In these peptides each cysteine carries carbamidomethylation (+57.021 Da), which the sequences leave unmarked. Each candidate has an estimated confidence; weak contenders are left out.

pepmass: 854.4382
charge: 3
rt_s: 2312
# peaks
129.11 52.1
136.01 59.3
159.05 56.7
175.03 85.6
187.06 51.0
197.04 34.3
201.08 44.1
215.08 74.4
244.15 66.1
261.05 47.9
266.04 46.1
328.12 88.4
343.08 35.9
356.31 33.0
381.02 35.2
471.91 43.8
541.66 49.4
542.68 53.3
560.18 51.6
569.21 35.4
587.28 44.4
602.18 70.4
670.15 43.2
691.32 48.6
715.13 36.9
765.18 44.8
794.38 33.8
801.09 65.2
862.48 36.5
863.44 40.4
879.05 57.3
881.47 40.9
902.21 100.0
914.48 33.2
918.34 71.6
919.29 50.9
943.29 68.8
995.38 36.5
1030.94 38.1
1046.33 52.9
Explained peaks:
m/z 261.05: y2 +NK
m/z 560.18: y5 +SLV
m/z 691.32: y6 +M
m/z 1046.33: y9 +NQL
m/z 602.18: b6
m/z 715.13: b7 +L
m/z 943.29: b9 +NN
m/z 159.05: imm(W)
Best candidate: KSASDILNNWATDVNQLMSLVNK (90%)
Theoretical neutral mass: 2560.2955 Da | Precursor error: -1.1 ppm | Matched intensity: 21% | Cleavages seen: 7 of 22 | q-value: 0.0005 | Measured neutral mass: 2560.293 Da | Stretches of unproven order: K1-I6, W10-V14, N15-L17, S19-V21, N22-K23

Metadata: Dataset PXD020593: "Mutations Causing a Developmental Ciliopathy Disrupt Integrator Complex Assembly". Species in the dataset: Drosophila melanogaster and Homo sapiens. Recorded for this sample: strain: S2. Digestion protease: trypsin. Note that the instrument was Orbitrap Fusion. The fragment scans are low resolution (about ±0.5 m/z).